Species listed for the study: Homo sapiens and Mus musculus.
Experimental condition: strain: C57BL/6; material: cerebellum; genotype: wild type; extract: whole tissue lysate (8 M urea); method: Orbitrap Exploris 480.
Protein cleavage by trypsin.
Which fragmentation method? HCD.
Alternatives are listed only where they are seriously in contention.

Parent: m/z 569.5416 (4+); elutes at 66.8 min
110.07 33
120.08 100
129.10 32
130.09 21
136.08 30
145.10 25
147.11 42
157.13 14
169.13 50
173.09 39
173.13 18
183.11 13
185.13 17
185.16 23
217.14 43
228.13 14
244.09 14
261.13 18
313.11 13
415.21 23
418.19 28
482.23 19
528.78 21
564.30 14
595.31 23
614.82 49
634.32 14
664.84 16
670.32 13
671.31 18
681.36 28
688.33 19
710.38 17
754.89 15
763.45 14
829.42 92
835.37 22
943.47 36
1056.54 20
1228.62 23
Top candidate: LMNESLM[Oxidation]LVTALNPHIGYDK (prob. 60%); LM[Oxidation]NESLMLVTALNPHIGYDK (prob. 40%)
Same sequence; the site is what is uncertain.
Neutral mass: 2274.137 Da
Annotation (first sequence): [(110.07, "imm(H)"), (129.10, "y1-H2O+"), (130.09, "y1-NH3+"), (136.08, "imm(Y)"), (145.10, "internal TA-CO"), (147.11, "y1+"), (157.13, "internal AL-CO"), (173.09, "internal TA"), (185.13, "internal AL"), (217.14, "a2+"), (228.13, "internal LN"), (244.09, "internal NE"), (261.13, "internal LM[Oxidation]"), (415.21, "y7++"), (482.23, "y4+"), (528.78, "y9++"), (564.30, "y10++"), (595.31, "y5+"), (614.82, "y11++"), (670.32, "b6-H2O+"), (671.31, "b6-NH3+"), (688.33, "b6+"), (829.42, "y7+"), (835.37, "b7+"), (943.47, "y8+"), (1056.54, "y9+"), (1228.62, "y11+")]